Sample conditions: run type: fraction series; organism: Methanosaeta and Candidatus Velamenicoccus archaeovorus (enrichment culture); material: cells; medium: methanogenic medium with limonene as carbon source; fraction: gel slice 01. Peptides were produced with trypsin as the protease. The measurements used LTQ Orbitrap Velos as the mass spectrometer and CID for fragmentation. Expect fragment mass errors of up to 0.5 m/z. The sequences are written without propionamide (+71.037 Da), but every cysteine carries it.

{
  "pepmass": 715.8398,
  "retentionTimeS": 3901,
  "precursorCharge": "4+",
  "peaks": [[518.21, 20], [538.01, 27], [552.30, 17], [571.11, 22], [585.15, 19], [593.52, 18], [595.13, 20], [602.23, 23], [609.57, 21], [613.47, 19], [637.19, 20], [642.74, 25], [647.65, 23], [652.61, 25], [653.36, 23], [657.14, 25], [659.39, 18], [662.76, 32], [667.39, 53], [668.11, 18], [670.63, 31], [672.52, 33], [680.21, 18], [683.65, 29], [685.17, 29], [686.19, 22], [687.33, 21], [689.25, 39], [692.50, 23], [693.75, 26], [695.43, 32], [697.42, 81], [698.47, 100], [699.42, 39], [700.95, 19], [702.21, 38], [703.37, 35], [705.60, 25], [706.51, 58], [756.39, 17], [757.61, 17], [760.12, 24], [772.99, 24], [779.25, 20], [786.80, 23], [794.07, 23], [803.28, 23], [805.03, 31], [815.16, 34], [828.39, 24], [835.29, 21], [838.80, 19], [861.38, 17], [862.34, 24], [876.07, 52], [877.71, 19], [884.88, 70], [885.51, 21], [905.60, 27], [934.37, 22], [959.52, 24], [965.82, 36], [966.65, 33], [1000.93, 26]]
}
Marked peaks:
m/z 905.60: y7
m/z 695.43: y12 2+
m/z 760.12: y13 2+ +E
m/z 803.28: y14 2+ +S
m/z 884.88: y15 2+ +Y
m/z 934.37: y16 2+ +V
m/z 828.39: b9-H2O
Sequence: SATVAPYVGFVYSETANPTGM(ox)EVYYK, probability 0.90
Explained intensity: 12%
Cleavages seen: 6 of 25
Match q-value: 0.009
Observed mass: 2859.330 Da
Order not fixed by the main ion series: S1-F10, T15-T19, G20-K26